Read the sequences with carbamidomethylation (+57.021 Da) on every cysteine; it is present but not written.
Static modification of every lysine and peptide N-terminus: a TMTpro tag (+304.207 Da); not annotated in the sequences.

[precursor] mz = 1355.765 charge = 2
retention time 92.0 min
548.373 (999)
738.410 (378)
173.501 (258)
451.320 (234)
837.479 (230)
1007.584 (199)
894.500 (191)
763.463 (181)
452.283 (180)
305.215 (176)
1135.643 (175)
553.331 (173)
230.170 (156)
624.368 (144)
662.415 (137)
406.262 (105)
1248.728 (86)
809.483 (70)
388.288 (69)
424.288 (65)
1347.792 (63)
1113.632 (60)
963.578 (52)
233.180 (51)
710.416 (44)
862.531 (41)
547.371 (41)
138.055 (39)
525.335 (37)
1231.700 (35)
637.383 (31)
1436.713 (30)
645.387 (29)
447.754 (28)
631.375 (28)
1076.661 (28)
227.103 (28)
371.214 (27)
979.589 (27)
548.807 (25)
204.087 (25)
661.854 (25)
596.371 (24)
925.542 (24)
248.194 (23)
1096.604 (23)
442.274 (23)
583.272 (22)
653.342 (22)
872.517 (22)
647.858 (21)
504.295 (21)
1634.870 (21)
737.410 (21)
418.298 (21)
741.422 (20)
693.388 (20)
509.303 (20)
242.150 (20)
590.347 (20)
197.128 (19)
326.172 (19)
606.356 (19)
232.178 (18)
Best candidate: FTANVGIQIVGDDLTVTNPK (99%)
Modifications: only the fixed ones | Formula: C109[13C]14H202N26[15N]4O37 | Matched intensity: 74%
Annotated peaks:
mz,ion
451.320,y1
548.373,y2
662.415,y3
763.463,y4
862.531,y5
963.578,y6
1076.661,y7
452.283,b1
553.331,b2
624.368,b3
738.410,b4
837.479,b5
894.500,b6
1007.584,b7
1135.643,b8
1248.728,b9
1347.792,b10
1634.870,b13
645.387,y3-NH3
606.356,b3-H2O
1231.700,b9-NH3
424.288,a1
525.335,a2
596.371,a3
710.416,a4
809.483,a5
979.589,a7
242.150,internal IQ
305.215,whole tag

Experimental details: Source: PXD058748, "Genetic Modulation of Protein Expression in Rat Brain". Material from Rattus norvegicus was analysed. The sample: material: whole brain. The proteins were cleaved with trypsin. Instrument and fragmentation method: Orbitrap Fusion, HCD.